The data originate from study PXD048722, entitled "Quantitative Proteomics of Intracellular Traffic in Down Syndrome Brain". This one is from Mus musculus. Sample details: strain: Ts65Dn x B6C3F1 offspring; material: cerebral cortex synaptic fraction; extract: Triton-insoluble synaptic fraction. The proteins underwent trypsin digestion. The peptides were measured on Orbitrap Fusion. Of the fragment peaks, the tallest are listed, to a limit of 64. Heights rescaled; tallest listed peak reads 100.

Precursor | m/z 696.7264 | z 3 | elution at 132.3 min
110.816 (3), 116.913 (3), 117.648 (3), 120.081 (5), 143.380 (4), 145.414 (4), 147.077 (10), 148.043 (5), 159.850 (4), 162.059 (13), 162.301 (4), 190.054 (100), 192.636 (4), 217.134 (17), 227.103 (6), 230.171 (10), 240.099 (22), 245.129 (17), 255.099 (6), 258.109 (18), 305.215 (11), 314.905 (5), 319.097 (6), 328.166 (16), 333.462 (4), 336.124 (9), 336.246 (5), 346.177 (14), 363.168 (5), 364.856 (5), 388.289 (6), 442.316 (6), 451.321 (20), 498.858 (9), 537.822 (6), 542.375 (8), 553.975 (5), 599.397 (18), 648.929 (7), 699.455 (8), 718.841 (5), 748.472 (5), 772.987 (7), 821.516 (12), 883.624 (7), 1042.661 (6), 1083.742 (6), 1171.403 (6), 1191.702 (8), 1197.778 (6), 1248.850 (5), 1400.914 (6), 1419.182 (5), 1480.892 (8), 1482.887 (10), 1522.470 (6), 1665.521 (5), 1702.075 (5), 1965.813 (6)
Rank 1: [Acetyl]-M[Oxidation]EQPFTVNSLK[TMTpro]K[TMTpro], 99%
Mods: acetylation on the N-terminus, oxidation on M1, a TMTpro tag on K11 and a TMTpro tag on K12; Elemental formula: C81[13C]14H156N18[15N]4O27S; Mass error: -0.4 ppm; Share of listed intensity explained: 65%; Species: Mus musculus; Neutral mass: 2087.157 Da; Order not fixed by the main ion series: none
Annotated peaks:
110.816 3 ?
116.913 3 ?
117.648 3 ?
120.081 5 F immonium
143.380 4 ?
145.414 4 ?
147.077 10 ?
148.043 5 ?
159.850 4 ?
162.059 13 a1
162.301 4 ?
190.054 100 b1
192.636 4 ?
217.134 17 internal PF-28
227.103 6 ?
230.171 10 ?
240.099 22 internal EQ-18
245.129 17 internal PF
255.099 6 b2-64
258.109 18 internal EQ
305.215 11 whole tag
314.905 5 ?
319.097 6 b2
328.166 16 internal PFT-18
333.462 4 ?
336.124 9 ?
336.246 5 ?
346.177 14 internal PFT
363.168 5 ?
364.856 5 ?
388.289 6 ?
442.316 6 y2^2
451.321 20 y1
498.858 9 y3^2
537.822 6 ?
542.375 8 y4^2
553.975 5 ?
599.397 18 y5^2
648.929 7 y6^2
699.455 8 y7^2
718.841 5 ?
748.472 5 ?
772.987 7 y8^2
821.516 12 y9^2
883.624 7 y2
1042.661 6 ?
1083.742 6 y4
1171.403 6 ?
1191.702 8 ?
1197.778 6 y5
1248.850 5 ?
1400.914 6 ?
1419.182 5 ?
1480.892 8 ?
1482.887 10 ?
1522.470 6 ?
1665.521 5 ?
1702.075 5 ?
1965.813 6 ?